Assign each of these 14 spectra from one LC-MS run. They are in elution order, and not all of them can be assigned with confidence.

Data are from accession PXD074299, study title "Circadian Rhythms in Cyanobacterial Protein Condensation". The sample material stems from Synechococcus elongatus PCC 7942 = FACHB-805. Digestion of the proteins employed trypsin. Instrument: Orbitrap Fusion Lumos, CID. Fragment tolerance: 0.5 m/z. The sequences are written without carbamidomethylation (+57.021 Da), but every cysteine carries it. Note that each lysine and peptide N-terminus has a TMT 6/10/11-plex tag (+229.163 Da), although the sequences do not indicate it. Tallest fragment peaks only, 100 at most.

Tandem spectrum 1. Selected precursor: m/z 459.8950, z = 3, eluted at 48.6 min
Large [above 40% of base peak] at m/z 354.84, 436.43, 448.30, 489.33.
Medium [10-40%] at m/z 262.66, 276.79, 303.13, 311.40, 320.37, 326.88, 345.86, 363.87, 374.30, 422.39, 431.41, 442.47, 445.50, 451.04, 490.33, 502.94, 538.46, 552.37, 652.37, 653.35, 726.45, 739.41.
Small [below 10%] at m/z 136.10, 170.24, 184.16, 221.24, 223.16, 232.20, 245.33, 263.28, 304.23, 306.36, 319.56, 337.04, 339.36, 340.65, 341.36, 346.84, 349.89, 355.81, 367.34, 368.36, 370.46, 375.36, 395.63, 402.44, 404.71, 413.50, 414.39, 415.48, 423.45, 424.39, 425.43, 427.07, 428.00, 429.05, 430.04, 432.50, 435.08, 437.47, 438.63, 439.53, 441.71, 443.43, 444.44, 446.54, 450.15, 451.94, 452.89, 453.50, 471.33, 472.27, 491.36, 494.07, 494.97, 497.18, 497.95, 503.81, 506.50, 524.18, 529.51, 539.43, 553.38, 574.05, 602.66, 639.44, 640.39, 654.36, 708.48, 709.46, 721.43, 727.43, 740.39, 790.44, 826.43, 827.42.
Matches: {"HGQSSYN[Deamidated]AAGR": "99%"}
Mods: deamidation on N7; Share of listed intensity explained: 59%; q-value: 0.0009; From protein: Phosphoglycerate mutase (Synpcc7942_0485, Q31R02); Organism: Synechococcus elongatus
Fragment assignments:
136.10 immonium Y
232.20 y2+
245.33 y5++
276.79 b3++
303.13 y3+
320.37 b4++
326.88 y6++
354.84 b5-H2O++
363.87 b5++
367.34 b1+
368.36 b1+ M+1
374.30 y4+
375.36 y4+ M+1
424.39 b2+
425.43 b2+ M+1
436.43 b6-H2O++
445.50 b6++
489.33 y5+
490.33 y5+ M+1
502.94 b7++
538.46 b8++
552.37 b3+
553.38 b3+ M+1
639.44 b4+
640.39 b4+ M+1
652.37 y6+
653.35 y6+ M+1
726.45 b5+
727.43 b5+ M+1
739.41 y7+
740.39 y7+ M+1
826.43 y8+
827.42 y8+ M+1

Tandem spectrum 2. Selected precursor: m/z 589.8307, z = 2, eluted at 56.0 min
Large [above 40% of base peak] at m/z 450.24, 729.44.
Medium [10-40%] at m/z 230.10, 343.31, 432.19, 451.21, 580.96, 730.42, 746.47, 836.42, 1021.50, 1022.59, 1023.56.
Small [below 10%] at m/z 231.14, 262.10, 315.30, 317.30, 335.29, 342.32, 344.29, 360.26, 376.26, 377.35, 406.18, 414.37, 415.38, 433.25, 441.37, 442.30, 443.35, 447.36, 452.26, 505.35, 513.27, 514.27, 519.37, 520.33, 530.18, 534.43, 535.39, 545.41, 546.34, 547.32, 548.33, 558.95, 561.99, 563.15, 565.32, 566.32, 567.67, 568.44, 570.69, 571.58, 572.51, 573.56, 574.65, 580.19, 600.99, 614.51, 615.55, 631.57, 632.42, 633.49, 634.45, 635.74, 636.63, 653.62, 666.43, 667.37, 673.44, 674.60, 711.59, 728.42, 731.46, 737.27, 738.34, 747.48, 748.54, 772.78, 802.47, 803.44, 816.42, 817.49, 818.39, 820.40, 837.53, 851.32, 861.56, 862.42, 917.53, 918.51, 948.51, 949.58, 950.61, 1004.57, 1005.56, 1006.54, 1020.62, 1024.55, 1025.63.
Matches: {"IVATN[Deamidated]STSR": "99%"}
Mods: deamidation on N5; Share of listed intensity explained: 58%; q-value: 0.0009; From protein: Small ribosomal subunit protein bS16 (rpsP, Q31MB7); Organism: Synechococcus elongatus
Fragment assignments:
315.30 a1+
343.31 b1+
414.37 a2+
432.19 y4-H2O+
442.30 b2+
443.35 b2+ M+1
450.24 y4+
451.21 y4+ M+1
513.27 b3+
514.27 b3+ M+1
547.32 y5-H2O+
565.32 y5+
566.32 y5+ M+1
580.96 precursor-H2O++
614.51 b4+
615.55 b4+ M+1
729.44 b5+
730.42 b5+ M+1
737.27 y7+
738.34 y7+ M+1
816.42 b6+
817.49 b6+ M+1
836.42 y8+
837.53 y8+ M+1
1004.57 b8+
1005.56 b8+ M+1

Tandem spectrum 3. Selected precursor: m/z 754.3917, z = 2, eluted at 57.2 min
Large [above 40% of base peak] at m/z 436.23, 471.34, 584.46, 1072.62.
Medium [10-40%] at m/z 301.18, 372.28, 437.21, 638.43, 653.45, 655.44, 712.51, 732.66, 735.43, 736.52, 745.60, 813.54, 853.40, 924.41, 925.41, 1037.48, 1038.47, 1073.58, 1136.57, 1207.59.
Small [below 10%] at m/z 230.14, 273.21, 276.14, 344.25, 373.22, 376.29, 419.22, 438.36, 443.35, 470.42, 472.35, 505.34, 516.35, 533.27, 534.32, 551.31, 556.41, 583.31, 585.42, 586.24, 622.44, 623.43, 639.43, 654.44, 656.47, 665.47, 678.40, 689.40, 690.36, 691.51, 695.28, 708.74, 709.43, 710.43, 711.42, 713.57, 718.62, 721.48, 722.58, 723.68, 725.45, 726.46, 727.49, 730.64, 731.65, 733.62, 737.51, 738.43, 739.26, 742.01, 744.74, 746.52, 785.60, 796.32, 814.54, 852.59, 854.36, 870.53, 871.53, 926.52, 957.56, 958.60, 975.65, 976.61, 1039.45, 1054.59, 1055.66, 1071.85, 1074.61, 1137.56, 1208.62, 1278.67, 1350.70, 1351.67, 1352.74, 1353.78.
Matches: {"AAVIAGTGSN[Deamidated]CTR": "99%"}
Mods: deamidation on N10; Share of listed intensity explained: 70%; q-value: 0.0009; From protein: 4-hydroxy-tetrahydrodipicolinate synthase (dapA, Q31M42); Organism: Synechococcus elongatus
Fragment assignments:
273.21 a1+
276.14 y2+
301.18 b1+
344.25 a2+
372.28 b2+
373.22 b2+ M+1
419.22 y3-NH3+
436.23 y3+
437.21 y3+ M+1
443.35 a3+
471.34 b3+
472.35 b3+ M+1
533.27 y4-H2O+
551.31 y4+
556.41 a4+
584.46 b4+
585.42 b4+ M+1
638.43 y5+ or b5-NH3+
655.44 b5+
656.47 b5+ M+1
695.28 y6+
712.51 b6+
713.57 b6+ M+1
745.60 precursor-H2O++
796.32 y7+
813.54 b7+
814.54 b7+ M+1
852.59 b8-H2O+
853.40 y8+
854.36 y8+ M+1
870.53 b8+
871.53 b8+ M+1
924.41 y9+
925.41 y9+ M+1
957.56 b9+
958.60 b9+ M+1
1037.48 y10+
1038.47 y10+ M+1
1054.59 b10-H2O+
1072.62 b10+
1073.58 b10+ M+1
1136.57 y11+
1137.56 y11+ M+1
1207.59 y12+
1208.62 y12+ M+1

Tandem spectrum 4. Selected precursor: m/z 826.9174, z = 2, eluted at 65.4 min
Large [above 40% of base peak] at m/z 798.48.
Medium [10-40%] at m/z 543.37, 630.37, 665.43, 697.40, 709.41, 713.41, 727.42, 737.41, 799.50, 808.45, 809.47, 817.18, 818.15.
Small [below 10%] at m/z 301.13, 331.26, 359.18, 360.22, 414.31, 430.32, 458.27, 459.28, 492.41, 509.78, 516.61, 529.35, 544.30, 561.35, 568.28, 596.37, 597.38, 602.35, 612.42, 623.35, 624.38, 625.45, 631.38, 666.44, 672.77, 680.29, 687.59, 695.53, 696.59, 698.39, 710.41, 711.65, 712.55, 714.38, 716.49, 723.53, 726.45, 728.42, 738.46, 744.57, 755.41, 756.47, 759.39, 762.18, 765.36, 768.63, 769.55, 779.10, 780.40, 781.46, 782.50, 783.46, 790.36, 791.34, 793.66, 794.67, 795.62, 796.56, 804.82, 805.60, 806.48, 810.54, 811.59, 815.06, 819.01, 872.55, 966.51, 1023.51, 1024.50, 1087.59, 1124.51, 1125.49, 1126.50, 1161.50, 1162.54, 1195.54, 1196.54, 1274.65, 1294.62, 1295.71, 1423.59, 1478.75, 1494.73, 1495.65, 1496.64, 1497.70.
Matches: {"EVATGGQCELGFR": "90%"}
Mods: only the fixed ones; Share of listed intensity explained: 23%; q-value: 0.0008
Fragment assignments:
331.26 a1+
359.18 b1+
360.22 b1+ M+1
430.32 a2+
458.27 b2+
459.28 b2+ M+1
492.41 y4+
529.35 b3+
602.35 a4+
612.42 b4-H2O+
630.37 b4+
631.38 b4+ M+1
726.45 b6-H2O+
744.57 b6+
781.46 y6+
818.15 precursor-H2O++
872.55 b7+
966.51 y8+
1023.51 y9+
1024.50 y9+ M+1
1124.51 y10+
1125.49 y10+ M+1
1161.50 b9+
1162.54 b9+ M+1
1195.54 y11+
1196.54 y11+ M+1
1274.65 b10+
1294.62 y12+
1295.71 y12+ M+1
1478.75 b12+

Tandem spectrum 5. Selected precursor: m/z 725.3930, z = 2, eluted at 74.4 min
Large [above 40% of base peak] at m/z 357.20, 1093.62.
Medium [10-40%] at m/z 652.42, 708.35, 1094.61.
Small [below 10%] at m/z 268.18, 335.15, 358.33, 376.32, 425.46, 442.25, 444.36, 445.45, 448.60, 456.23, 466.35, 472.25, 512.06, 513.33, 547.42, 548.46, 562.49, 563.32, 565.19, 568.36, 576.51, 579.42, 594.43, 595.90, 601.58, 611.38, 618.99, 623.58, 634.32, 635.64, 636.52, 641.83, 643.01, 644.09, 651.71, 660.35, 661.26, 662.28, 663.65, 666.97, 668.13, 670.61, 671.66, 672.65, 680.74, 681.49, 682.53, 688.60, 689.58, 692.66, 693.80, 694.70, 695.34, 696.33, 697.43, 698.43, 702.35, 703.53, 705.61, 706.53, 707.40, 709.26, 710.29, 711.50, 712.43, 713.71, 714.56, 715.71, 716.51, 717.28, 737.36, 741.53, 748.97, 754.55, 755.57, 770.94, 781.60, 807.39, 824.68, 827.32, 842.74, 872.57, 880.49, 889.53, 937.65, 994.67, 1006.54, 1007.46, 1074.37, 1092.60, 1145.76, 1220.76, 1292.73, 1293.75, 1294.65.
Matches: {"ETYNSLGVPIGA": "99%"}
Mods: only the fixed ones; Share of listed intensity explained: 44%; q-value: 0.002; From protein: Allophycocyanin beta chain (apcB, P06113); Organism: Synechococcus sp.
Fragment assignments:
357.20 y4+
358.33 y4+ M+1
456.23 y5+
513.33 y6+
695.34 y8-H2O+
937.65 b6+
994.67 b7+
1093.62 b8+
1094.61 b8+ M+1

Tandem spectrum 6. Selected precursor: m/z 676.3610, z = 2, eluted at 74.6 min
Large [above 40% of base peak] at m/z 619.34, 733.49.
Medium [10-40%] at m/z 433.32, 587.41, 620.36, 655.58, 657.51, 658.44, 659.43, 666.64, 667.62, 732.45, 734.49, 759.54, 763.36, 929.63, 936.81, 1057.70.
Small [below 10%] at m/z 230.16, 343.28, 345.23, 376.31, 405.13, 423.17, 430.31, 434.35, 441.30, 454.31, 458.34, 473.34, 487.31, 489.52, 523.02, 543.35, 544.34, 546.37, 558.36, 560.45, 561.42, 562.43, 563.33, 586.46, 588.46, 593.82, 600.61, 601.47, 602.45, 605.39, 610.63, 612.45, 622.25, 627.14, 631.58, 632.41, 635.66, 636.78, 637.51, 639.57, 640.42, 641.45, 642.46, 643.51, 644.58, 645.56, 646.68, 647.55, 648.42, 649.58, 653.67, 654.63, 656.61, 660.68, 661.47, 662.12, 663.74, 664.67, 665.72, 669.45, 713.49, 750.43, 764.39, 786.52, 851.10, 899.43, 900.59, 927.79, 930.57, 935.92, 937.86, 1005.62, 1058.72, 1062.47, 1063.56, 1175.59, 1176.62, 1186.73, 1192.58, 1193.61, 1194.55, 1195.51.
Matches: {"TAAFLPVQEM[Oxidation]": "99%"}
Mods: oxidation on M10; Share of listed intensity explained: 32%; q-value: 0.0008; From protein: Small ribosomal subunit protein bS1 (rpsA, P46228); Organism: Synechococcus sp.
Fragment assignments:
423.17 y3+
473.34 b3+
602.45 b4-H2O+
619.34 y5+
732.45 y6+
733.49 b5+
734.49 b5+ M+1
929.63 b7+
930.57 b7+ M+1
1057.70 b8+
1058.72 b8+ M+1
1186.73 b9+

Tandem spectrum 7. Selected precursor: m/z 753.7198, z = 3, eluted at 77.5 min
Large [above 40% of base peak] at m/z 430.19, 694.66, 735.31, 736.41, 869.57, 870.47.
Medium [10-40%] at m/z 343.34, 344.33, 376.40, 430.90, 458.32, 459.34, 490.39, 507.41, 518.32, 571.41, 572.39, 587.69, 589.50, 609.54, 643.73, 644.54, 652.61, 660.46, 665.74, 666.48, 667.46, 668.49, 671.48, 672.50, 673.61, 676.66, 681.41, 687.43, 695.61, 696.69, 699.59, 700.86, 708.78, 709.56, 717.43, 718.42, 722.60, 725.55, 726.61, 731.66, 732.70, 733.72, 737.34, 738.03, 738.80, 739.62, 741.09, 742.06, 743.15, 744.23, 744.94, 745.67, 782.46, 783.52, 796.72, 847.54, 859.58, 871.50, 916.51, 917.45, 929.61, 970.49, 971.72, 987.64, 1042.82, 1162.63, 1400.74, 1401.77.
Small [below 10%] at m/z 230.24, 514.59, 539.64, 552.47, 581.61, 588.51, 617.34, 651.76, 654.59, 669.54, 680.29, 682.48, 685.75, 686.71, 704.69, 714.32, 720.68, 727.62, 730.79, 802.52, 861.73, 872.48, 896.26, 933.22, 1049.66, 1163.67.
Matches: {"RVSN[Deamidated]GDPFGGLFGGPPAGGNR": "95%"}
Mods: deamidation on N4; Share of listed intensity explained: 22%; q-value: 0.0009; From protein: PDZ/DHR/GLGF (Synpcc7942_1101, Q31P88); Organism: Synechococcus elongatus
Fragment assignments:
344.33 b4++
430.19 b6++
552.47 b8++
571.41 y6+
609.54 b10++
652.61 y14++
668.49 y7+
669.54 y7+ M+1
687.43 b4+
700.86 y15++
725.55 y8+
739.62 b12++
744.23 b5+
782.46 y9+
783.52 y9+ M+1
796.72 b14++
859.58 b6+
1400.74 y15+
1401.77 y15+ M+1

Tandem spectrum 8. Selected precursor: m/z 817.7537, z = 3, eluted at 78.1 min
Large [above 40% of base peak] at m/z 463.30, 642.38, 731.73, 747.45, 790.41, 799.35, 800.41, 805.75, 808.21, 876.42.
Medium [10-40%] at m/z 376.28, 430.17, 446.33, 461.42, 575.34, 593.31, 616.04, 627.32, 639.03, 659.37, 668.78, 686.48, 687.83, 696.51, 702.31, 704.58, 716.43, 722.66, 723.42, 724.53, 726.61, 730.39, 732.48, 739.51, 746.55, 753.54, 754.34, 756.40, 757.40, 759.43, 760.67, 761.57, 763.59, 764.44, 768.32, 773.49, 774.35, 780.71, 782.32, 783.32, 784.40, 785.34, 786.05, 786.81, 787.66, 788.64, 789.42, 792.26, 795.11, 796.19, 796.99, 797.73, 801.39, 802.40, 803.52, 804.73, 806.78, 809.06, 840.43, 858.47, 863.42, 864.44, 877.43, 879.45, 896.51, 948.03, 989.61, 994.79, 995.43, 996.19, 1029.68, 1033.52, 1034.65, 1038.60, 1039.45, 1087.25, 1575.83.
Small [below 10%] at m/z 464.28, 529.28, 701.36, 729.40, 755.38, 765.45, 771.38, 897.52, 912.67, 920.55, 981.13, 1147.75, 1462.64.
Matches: {"SLGNYVGLNEDALSM[Dioxidation]YSK": "75%"}
Fragment assignments:
376.28 y1+
463.30 y2+
464.28 y2+ M+1
639.03 b10++
696.51 b11++
731.73 b12++
764.44 b5+
765.45 b5+ M+1
771.38 y4-H2O+
788.64 b13++
789.42 y4+
795.11 y12++
863.42 b6+
864.44 b6+ M+1
876.42 y5+
877.43 y5+ M+1
920.55 b7+
989.61 y6+
995.43 b16++
1033.52 b8+
1034.65 b8+ M+1
1038.60 b17++
1462.64 b12+
1575.83 b13+

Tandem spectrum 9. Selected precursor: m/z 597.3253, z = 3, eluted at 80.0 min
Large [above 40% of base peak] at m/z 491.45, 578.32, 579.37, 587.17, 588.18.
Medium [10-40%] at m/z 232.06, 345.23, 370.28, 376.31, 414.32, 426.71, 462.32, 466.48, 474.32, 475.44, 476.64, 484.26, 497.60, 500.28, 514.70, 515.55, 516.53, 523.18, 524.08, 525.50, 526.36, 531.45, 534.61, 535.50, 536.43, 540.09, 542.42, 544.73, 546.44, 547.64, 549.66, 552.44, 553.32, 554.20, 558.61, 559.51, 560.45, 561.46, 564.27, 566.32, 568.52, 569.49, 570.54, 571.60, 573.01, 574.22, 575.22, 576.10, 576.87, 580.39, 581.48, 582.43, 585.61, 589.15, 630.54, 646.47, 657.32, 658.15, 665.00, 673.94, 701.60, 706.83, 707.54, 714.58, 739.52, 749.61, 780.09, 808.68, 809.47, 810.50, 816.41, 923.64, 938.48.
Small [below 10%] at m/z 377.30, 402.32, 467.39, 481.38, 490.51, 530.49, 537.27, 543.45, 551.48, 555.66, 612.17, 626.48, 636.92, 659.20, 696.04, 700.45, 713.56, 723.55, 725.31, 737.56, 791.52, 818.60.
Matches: {"TAAH[Oxidation]LLEYDSVLGR": "90%"}
Mods: oxidation on H4; Share of listed intensity explained: 18%; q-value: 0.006
Fragment assignments:
345.23 y3+
402.32 b2+
491.45 b7++
531.45 y5+
573.01 b8++
626.48 b4+
630.54 b9++
646.47 y6+
673.94 b10++
723.55 b11++
739.52 b5+
780.09 b12++
808.68 b13++
809.47 y7+
810.50 y7+ M+1
938.48 y8+

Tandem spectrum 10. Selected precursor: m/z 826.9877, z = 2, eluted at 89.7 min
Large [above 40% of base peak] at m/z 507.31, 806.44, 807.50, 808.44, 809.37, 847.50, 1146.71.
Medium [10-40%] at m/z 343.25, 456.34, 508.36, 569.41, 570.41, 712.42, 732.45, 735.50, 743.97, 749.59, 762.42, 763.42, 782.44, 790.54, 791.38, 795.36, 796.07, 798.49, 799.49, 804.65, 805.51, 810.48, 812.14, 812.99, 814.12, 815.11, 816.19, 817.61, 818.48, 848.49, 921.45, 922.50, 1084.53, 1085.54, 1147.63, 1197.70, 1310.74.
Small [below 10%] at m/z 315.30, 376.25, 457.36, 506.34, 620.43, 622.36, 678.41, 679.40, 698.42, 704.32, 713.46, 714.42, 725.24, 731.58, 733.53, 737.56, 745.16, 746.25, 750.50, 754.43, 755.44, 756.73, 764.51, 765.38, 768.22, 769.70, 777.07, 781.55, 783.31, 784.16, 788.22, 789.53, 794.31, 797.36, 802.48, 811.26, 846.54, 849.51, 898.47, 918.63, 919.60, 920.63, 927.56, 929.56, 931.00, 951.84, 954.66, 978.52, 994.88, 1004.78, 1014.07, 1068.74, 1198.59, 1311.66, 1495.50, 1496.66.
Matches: {"LLLYN[Deamidated]ALDMK": "99%"}
Mods: deamidation on N5; Share of listed intensity explained: 49%; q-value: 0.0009
Fragment assignments:
315.30 a1+
343.25 b1+
376.25 y1+
456.34 b2+
457.36 b2+ M+1
507.31 y2+
508.36 y2+ M+1
569.41 b3+
570.41 b3+ M+1
622.36 y3+
732.45 b4+
733.53 b4+ M+1
735.50 y4+
806.44 y5+
807.50 y5+ M+1
847.50 b5+
848.49 b5+ M+1
918.63 b6+
919.60 b6+ M+1
921.45 y6+
922.50 y6+ M+1
1084.53 y7+
1085.54 y7+ M+1
1146.71 b8+
1147.63 b8+ M+1
1197.70 y8+
1198.59 y8+ M+1
1310.74 y9+
1311.66 y9+ M+1

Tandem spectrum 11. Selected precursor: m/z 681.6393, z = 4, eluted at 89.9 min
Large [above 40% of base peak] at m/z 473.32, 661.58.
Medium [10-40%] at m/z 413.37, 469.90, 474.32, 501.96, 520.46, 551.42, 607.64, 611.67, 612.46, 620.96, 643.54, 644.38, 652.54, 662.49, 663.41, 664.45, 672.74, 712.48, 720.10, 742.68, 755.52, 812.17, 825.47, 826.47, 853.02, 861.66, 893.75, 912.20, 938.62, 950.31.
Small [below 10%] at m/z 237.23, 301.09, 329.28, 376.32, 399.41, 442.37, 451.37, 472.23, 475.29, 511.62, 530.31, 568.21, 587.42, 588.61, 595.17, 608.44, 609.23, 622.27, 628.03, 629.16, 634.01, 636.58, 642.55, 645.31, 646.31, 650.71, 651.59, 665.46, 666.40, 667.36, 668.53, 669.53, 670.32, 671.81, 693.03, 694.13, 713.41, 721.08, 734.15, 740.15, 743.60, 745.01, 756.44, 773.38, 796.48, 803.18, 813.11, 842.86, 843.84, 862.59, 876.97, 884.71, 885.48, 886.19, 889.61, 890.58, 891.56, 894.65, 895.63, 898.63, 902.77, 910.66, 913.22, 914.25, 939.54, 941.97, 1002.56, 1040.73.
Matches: {"VPNN[Deamidated]GIITNSVVALVTQEGNPK": "75%", "VPN[Deamidated]NGIITNSVVALVTQEGNPK": "15%"}
Fragment assignments (first sequence):
237.23 y2++
329.28 b1+
376.32 y1+
451.37 y6++
473.32 y2+
474.32 y2+ M+1
501.96 y7++
551.42 y8++
587.42 y3+
588.61 y3+ M+1
620.96 b10++
643.54 y10++
644.38 y4+
645.31 y4+ M+1
661.58 b11-H2O++
693.03 y11++
712.48 b5+
713.41 b5+ M+1
720.10 b12++
742.68 y12++
755.52 b13++ or y5-H2O+
773.38 y5+
803.18 b14-H2O++
812.17 b14++
825.47 b6+
826.47 b6+ M+1
861.66 b15++
893.75 y15++
912.20 b16++
938.62 b7+
939.54 b7+ M+1
950.31 y16++
1002.56 y7+

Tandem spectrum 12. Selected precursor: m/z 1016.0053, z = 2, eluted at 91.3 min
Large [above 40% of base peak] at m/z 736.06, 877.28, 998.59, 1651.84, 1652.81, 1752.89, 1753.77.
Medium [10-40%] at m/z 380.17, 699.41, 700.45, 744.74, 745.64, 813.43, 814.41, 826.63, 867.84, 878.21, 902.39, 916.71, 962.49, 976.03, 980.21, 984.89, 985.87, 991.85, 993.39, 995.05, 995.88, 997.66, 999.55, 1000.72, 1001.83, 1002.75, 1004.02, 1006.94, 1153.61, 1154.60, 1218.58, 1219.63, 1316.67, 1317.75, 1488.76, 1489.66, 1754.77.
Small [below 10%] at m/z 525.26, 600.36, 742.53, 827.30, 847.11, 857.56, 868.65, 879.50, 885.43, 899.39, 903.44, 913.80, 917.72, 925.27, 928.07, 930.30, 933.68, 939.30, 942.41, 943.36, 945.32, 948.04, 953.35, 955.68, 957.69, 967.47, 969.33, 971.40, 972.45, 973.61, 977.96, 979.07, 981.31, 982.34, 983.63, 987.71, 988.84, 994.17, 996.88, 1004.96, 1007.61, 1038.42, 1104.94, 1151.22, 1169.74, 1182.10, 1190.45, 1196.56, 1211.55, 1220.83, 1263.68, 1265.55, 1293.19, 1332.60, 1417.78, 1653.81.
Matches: {"NILENPGWYTAYTPY": "99%"}
Mods: only the fixed ones; Share of listed intensity explained: 32%; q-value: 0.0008; From protein: Glycine dehydrogenase (decarboxylating) (gcvP, Q31LJ2); Organism: Synechococcus elongatus
Fragment assignments:
380.17 y3+
525.26 y4-H2O+
699.41 b4+
813.43 b5+
814.41 b5+ M+1
967.47 b7+
1006.94 precursor-H2O++
1153.61 b8+
1154.60 b8+ M+1
1218.58 y10+
1219.63 y10+ M+1
1316.67 b9+
1332.60 y11+
1417.78 b10+
1488.76 b11+
1489.66 b11+ M+1
1651.84 b12+
1652.81 b12+ M+1
1752.89 b13+
1753.77 b13+ M+1

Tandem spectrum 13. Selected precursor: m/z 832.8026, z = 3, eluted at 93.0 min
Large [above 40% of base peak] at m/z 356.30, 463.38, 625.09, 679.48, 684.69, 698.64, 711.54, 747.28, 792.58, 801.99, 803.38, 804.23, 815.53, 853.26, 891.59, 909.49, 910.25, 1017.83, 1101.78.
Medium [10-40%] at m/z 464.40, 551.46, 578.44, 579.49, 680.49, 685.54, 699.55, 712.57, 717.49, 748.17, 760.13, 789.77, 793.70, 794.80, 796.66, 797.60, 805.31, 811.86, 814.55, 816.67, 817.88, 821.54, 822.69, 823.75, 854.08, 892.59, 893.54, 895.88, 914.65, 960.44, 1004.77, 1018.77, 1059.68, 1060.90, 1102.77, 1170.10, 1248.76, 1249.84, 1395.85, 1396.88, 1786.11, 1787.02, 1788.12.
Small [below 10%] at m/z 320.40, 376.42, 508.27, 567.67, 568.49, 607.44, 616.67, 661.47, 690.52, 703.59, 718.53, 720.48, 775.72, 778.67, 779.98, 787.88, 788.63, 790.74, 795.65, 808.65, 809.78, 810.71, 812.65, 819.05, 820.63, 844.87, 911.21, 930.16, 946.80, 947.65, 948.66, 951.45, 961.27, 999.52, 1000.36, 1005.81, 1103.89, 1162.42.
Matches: {"RLPN[Deamidated]FFENFPIVLTDSK": "98%"}
Mods: deamidation on N4; Share of listed intensity explained: 56%; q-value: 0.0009; From protein: Photosystem II CP47 reaction center protein (psbB, P31094); Organism: Synechococcus elongatus
Fragment assignments:
356.30 b4++
376.42 y1+
463.38 y2+
464.40 y2+ M+1
551.46 y8++
568.49 a3+
578.44 y3+
625.09 y9++ or b8++
661.47 y4-H2O+
679.48 y4+
680.49 y4+ M+1
698.64 b9++
711.54 b4+
712.57 b4+ M+1
747.28 b10++
792.58 y5+
793.70 y5+ M+1
803.38 b11++
853.26 b12++
891.59 y6+
892.59 y6+ M+1
909.49 b13++
960.44 b14++
999.52 y15++
1004.77 y7+
1005.81 y7+ M+1
1017.83 b15++
1101.78 y8+
1102.77 y8+ M+1
1248.76 b8+ or y9+
1395.85 b9+
1396.88 b9+ M+1
1786.11 y13+
1787.02 y13+ M+1

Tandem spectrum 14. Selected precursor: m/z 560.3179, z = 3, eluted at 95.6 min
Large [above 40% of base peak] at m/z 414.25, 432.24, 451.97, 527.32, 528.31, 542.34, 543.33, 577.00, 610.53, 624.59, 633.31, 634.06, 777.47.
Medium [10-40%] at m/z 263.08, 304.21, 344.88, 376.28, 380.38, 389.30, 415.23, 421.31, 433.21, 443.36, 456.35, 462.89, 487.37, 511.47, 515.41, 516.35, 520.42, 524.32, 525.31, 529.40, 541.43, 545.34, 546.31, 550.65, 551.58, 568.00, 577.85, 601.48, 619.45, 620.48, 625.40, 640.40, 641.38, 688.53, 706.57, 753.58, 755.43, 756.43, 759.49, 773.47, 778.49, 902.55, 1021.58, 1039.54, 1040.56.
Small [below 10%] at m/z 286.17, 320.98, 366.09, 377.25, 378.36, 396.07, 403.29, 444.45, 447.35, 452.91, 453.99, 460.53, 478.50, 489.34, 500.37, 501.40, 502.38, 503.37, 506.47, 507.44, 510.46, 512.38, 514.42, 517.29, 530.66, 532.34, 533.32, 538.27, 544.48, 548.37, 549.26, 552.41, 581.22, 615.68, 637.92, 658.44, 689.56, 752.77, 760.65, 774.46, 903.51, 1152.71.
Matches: none found